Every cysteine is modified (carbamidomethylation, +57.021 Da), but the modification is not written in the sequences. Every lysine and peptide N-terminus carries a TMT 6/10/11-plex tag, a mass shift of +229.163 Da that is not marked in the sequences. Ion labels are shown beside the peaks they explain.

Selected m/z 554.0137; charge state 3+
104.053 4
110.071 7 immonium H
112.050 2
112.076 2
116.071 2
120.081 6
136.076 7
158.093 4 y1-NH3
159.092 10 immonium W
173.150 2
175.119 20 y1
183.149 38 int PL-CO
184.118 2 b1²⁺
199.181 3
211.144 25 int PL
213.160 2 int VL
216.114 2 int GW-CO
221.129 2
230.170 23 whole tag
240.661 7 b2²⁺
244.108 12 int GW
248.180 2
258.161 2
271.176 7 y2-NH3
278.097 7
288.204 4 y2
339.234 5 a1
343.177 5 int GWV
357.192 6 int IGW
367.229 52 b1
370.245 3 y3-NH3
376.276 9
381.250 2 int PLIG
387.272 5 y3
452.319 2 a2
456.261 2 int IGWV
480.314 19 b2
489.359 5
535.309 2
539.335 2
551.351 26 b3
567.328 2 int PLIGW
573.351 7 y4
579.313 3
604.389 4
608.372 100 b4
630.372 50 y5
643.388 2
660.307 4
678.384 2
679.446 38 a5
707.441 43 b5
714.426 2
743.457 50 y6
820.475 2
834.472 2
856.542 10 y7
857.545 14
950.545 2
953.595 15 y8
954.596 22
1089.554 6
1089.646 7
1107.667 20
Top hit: HLAGVPLIGWVLR
Confidence in the match: 0.99
Intensity explained: 80%; Cleavages seen: 12 of 12; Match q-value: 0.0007; Protein: N-acylneuraminate cytidylyltransferase (CMAS, Q8NFW8); Location: 65-77; Protein's organism: Homo sapiens; Precursor neutral mass: 1659.019 Da

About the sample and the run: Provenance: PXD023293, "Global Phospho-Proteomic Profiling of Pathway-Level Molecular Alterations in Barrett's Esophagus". This sample is of Homo sapiens origin. The peptides result from digestion with trypsin. The mass spectrometer used for acquisition was Q Exactive HF-X. Fragment m/z values are singly charged equivalents where a charge could be assigned, and as recorded otherwise.